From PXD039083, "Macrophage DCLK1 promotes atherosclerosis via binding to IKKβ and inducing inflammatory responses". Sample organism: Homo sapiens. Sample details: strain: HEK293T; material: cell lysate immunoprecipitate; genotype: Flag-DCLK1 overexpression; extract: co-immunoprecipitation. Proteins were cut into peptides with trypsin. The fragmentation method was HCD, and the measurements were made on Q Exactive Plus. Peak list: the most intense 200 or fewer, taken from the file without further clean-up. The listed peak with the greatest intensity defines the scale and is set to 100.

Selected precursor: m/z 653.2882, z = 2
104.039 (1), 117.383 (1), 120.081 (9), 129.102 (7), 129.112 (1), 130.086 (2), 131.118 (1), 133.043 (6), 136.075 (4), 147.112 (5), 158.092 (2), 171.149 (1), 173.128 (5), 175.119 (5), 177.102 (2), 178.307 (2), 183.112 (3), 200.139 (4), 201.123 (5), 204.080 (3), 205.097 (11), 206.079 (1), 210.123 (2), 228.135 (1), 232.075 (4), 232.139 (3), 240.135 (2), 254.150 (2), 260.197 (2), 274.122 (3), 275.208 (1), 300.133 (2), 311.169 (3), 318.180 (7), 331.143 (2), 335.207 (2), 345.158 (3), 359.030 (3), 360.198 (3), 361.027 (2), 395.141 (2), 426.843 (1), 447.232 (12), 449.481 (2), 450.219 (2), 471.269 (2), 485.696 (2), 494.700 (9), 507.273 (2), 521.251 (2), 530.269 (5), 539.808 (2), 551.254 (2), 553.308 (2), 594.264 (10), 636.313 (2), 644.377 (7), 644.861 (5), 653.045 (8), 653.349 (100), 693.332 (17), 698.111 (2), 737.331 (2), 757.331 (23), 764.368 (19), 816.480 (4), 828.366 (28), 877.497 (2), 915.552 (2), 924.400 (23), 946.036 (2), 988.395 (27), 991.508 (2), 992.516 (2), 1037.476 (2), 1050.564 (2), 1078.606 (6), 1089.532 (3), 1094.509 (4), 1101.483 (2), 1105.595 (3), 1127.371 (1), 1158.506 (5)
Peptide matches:
#1 FGLC[Carbamidomethyl]AYM[Oxidation]SQGR, 99%
Modified residues: carbamidomethylation on C4 and oxidation on M7
Chemical formula: C55H84N16O17S2
Calculated monoisotopic mass: 1304.5642 Da
Precursor error: -1.8 ppm
Bond coverage: 10 of 10
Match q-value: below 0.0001
Taxon: Homo sapiens
Observed mass: 1304.562 Da
Fragment assignments: Imm-F (120.081); Imm-R (129.112); Imm-C(cam) (133.043); Imm-Y (136.075); y1-NH3 (158.092); y1 (175.119); a2 (177.102); int. C[Carbamidomethyl]A-CO (204.080); b2 (205.097); int. C[Carbamidomethyl]A (232.075); y2 (232.139); int. LC[Carbamidomethyl] (274.122); b3 (318.180); int. GLC[Carbamidomethyl] (331.143); int. LC[Carbamidomethyl]A (345.158); y3 (360.198); int. C[Carbamidomethyl]AY (395.141); y4 (447.232); y8-H2O^2+ (485.696); y8^2+ (494.700); y5-CH4SO (530.269); y5 (594.264); y6-CH4SO (693.332); y6 (757.331); y7-CH4SO (764.368); y7 (828.366); y8-CH4SO (924.400); y8 (988.395); y9-CH4SO (1037.476); y10-CH4SO (1094.509); y9 (1101.483); y10 (1158.506)